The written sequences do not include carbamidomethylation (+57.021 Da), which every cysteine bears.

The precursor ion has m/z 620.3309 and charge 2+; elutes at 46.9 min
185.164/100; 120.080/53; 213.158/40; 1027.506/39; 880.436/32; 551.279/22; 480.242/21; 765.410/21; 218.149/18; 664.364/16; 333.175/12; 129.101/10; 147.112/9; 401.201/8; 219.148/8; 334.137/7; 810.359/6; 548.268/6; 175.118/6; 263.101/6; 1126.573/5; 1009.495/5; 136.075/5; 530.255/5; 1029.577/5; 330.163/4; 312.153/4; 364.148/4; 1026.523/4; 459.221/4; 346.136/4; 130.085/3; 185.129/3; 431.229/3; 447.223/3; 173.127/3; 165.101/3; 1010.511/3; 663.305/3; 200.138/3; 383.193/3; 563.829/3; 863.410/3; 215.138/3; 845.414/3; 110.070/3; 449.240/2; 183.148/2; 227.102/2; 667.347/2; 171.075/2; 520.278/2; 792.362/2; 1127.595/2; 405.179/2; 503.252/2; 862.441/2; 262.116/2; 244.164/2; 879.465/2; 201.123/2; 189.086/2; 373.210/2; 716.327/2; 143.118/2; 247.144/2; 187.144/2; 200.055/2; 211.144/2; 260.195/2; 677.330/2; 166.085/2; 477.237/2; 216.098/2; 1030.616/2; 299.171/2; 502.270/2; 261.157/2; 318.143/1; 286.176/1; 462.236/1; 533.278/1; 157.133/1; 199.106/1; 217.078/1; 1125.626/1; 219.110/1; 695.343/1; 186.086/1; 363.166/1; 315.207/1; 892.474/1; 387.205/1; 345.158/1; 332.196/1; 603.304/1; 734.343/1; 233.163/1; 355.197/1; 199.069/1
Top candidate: IVFN[+0.9840]TLAFDAK
Posterior probability: 0.99
Mods: deamidation on N4; Calculated monoisotopic mass: 1238.6547 Da; Precursor error: -6.0 ppm; Intensity explained: 77%; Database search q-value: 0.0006; Observed mass: 1238.647 Da
Peak annotations: 147.11 y1 | 218.15 y2 | 333.18 y3 | 480.24 y4 | 551.28 y5 | 664.36 y6 | 765.41 y7 | 880.44 y8 | 1027.51 y9 | 1126.57 y10 | 213.16 b2 | 129.10 y1-H2O | 130.09 y1-NH3 | 200.14 y2-H2O | 201.12 y2-NH3 | 462.24 y4-H2O | 863.41 y8-NH3 | 1009.50 y9-H2O | 185.16 a2 | 157.13 int LA-CO | 185.13 int LA | 187.14 int TL-CO | 215.14 int TL | 219.11 int AF | 219.15 int VF-CO | 247.14 int VF | 263.10 int FN[+0.9840] | 286.18 int TLA | 312.15 int N[+0.9840]TL-H2O | 330.16 int N[+0.9840]TL | 332.20 int LAF | 334.14 int AFD | 346.14 int FN[+0.9840]T-H2O | 364.15 int FN[+0.9840]T | 401.20 int N[+0.9840]TLA | 447.22 int LAFD | 120.08 imm. F

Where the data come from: Digestion was done with trypsin. MS/MS on Orbitrap Exploris 480, fragmentation by HCD.